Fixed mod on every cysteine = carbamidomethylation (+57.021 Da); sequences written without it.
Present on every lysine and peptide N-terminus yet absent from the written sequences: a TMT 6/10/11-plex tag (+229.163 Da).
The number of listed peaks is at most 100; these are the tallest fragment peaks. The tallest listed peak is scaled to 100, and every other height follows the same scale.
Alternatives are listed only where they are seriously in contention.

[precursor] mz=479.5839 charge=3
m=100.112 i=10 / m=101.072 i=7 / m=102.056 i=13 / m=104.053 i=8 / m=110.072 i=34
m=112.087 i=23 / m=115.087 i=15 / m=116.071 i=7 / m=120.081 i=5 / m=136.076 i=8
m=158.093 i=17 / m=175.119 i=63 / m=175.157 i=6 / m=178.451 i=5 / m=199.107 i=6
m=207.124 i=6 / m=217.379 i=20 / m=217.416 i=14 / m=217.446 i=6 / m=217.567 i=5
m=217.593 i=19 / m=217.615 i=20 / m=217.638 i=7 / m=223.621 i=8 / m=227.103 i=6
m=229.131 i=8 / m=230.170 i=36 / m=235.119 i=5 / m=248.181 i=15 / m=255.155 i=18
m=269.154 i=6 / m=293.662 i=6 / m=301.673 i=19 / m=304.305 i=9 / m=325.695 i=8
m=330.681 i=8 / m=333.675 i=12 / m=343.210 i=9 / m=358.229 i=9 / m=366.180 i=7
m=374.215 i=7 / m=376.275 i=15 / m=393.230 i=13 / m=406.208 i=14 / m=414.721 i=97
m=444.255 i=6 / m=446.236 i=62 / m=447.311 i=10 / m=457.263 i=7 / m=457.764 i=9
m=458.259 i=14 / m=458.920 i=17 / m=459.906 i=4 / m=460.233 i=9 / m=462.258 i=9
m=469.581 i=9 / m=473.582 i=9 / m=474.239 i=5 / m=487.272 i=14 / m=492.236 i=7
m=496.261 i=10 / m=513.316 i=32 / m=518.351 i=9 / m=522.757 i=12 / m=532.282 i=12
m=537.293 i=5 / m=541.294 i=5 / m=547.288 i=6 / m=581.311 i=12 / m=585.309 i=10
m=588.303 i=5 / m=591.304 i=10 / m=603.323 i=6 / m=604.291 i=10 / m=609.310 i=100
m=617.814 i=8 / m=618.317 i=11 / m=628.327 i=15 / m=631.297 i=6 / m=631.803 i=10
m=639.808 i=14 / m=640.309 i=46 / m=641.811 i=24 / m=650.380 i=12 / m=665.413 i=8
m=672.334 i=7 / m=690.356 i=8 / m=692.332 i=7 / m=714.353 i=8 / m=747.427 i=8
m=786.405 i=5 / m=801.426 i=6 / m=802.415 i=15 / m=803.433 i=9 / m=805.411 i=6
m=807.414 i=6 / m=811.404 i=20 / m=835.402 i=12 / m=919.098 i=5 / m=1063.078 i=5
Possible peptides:
  YSEPERPSSR (prob. 99%)
PTMs: only the fixed ones | Error: +2.8 ppm | Intensity explained: 43% | Observed mass: 1435.730 Da | Order not shown by the fragments: S2-E3, P4-E5, P7-S8
Assigned peaks: 102.056 [Imm-E], 112.087 [Imm-R-NH3], 136.076 [Imm-Y], 158.093 [y1-NH3+], 175.119 [y1+], 223.621 [y4++], 230.170 [tag ion], 301.673 [y5++], 393.230 [b1+], 406.208 [y7-NH3++], 414.721 [y7++], 446.236 [y4+], 462.258 [b2-H2O+], 473.582 [precursor-H2O+++], 496.261 [b6++], 522.757 [y9++], 581.311 [a3+], 585.309 [y5-NH3+], 588.303 [b8++], 591.304 [b3-H2O+], 609.310 [b3+], 714.353 [y6-NH3+], 807.414 [a5+], 811.404 [y7-NH3+], 835.402 [b5+]

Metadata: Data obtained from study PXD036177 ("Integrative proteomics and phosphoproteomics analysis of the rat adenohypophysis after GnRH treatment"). Taxon: Rattus norvegicus. Digest: trypsin. Instrument and fragmentation method: Q Exactive HF, HCD.